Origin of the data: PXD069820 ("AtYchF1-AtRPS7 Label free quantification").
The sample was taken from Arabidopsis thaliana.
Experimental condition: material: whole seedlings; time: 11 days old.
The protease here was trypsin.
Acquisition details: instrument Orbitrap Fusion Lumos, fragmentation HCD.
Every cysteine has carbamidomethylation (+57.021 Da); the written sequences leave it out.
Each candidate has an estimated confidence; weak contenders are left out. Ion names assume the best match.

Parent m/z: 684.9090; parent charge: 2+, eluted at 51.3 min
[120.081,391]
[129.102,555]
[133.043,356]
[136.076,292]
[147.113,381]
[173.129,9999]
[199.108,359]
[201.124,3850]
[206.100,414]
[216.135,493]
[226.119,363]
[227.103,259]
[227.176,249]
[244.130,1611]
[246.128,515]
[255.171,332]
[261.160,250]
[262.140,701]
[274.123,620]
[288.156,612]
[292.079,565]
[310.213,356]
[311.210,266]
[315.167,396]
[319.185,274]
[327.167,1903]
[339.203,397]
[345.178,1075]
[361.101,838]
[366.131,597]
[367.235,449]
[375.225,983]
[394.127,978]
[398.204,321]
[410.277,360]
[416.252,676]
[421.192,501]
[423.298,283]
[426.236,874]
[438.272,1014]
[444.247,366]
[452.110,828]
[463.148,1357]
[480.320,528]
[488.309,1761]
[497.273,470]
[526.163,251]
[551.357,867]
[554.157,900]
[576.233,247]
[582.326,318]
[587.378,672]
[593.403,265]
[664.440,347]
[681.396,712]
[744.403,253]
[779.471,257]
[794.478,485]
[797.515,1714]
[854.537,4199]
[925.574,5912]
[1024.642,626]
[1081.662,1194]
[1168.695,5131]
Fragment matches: 173.129 a2; 925.574 y9; 1168.695 y12; 854.537 y8; 201.124 b2; 327.167 b4-H2O; 488.309 y4; 797.515 y7; 244.130 y2-H2O; 1081.662 y11; 345.178 b4; 375.225 y3; 426.236 b5-H2O; 262.140 y2; 416.252 a5; 587.378 y5; 1024.642 y10; 288.156 b3; 129.102 y1-H2O; 497.273 b6-H2O; 367.235 GPLV internal; 339.203 AGPL internal; 315.167 SGVA internal; 147.113 y1; 444.247 b5; 226.119 AGP internal; 310.213 PLV internal; 423.298 PLVI internal; 227.176 IL internal
Likeliest peptide: TVSGVAGPLVILDK
Probability: 0.99
Other candidates: none close
Chemical formula: C62H109N15O19
Precursor mass error: +0.8 ppm
Matched intensity: 73%
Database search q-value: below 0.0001
Residues whose order the peaks leave open: T1-V2, P8-L9